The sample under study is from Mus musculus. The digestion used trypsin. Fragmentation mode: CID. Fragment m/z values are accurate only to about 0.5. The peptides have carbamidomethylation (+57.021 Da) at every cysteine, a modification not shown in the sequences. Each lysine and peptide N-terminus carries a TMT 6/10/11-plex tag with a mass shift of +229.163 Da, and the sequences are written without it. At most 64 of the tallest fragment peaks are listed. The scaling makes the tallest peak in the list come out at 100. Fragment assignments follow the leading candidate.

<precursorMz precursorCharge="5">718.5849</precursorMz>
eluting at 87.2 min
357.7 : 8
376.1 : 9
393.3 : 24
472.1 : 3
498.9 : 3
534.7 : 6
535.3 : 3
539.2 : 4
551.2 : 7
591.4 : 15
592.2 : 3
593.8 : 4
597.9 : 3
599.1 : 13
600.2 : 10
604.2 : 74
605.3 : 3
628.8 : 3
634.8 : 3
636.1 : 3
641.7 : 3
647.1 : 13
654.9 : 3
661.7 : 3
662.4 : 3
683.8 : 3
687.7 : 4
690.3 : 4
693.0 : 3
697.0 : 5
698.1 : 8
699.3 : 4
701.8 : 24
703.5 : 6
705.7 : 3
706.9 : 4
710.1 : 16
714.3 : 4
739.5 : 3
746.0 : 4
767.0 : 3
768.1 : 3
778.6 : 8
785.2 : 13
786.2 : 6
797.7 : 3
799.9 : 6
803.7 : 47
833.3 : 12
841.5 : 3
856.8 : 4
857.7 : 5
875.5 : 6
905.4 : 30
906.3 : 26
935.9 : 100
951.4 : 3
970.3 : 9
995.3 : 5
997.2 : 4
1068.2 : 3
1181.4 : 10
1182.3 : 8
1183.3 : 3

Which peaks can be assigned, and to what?
b4^2 357.7; y1 376.1; b5^2 393.3; b2 472.1; b9^2 591.4; y14^3 604.2; y15^3 647.1; b4 714.3; b5 785.2; b5 M+1 786.2; y20^3 803.7; y5 833.3; y13^2 856.8; y14^2 905.4; y24^3 935.9; y15^2 970.3; b9 1181.4; b9 M+1 1182.3

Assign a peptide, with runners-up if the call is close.
ELQNAPDAIPESGVEPPPLDTAWVEATRK
How sure: 99%
Competing matches: n/a

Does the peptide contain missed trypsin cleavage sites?
1 missed, following R28.

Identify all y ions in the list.
y1, y5, y13, y14, y15, y20 and y24.